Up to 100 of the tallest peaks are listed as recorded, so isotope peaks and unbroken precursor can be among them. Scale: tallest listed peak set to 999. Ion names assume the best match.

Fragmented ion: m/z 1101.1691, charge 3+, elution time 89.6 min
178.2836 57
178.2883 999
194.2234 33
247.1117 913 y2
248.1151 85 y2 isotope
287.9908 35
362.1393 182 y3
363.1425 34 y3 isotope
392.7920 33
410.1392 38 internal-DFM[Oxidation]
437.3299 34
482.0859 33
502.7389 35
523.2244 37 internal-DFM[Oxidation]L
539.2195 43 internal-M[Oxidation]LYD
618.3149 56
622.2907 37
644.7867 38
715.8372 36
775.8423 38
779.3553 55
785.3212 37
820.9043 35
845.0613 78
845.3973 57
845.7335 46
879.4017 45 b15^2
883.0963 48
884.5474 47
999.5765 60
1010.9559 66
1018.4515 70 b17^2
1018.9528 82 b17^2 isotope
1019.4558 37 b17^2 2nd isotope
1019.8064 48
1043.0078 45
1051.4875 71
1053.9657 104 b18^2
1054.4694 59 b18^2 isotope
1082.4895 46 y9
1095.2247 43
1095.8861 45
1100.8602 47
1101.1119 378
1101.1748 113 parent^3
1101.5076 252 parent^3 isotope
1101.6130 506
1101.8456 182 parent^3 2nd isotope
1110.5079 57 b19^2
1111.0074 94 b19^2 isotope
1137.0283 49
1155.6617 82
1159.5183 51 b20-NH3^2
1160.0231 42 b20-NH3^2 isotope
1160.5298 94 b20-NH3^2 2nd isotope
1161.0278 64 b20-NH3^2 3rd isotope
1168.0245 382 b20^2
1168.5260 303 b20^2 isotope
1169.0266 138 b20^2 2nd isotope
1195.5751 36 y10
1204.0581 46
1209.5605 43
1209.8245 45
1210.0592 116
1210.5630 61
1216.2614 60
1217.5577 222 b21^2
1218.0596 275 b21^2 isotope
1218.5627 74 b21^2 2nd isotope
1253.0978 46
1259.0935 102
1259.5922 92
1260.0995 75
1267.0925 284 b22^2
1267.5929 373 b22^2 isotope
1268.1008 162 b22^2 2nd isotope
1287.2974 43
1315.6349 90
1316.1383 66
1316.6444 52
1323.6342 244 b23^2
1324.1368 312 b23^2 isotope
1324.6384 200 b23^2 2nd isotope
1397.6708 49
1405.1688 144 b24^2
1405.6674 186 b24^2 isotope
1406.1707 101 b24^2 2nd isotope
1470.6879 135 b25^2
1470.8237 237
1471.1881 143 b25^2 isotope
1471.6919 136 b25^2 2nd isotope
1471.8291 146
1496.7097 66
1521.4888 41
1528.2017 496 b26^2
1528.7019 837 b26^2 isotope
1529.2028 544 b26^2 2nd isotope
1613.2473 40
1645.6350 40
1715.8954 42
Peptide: TYLNGDHVTHPDFM[Oxidation]LYDALDVVLYMDPM, probability 0.85
PTMs: oxidation on M14
Molecular formula: C149H217N33O46S3
Mass error: +1.1 ppm
Bond coverage: 11 of 27
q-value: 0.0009
Protein match: Glutathione S-transferase class-mu 26 kDa isozyme (P08515)
Location: 141-168
Neutral mass: 3300.485 Da

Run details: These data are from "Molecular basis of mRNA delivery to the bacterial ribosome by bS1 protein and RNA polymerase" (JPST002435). Sample species: Escherichia coli. Recorded for this sample: fraction: peptide SEC fraction 6. The sample was digested using trypsin. The instrument in this experiment was Orbitrap Fusion Lumos; ions were fragmented by HCD.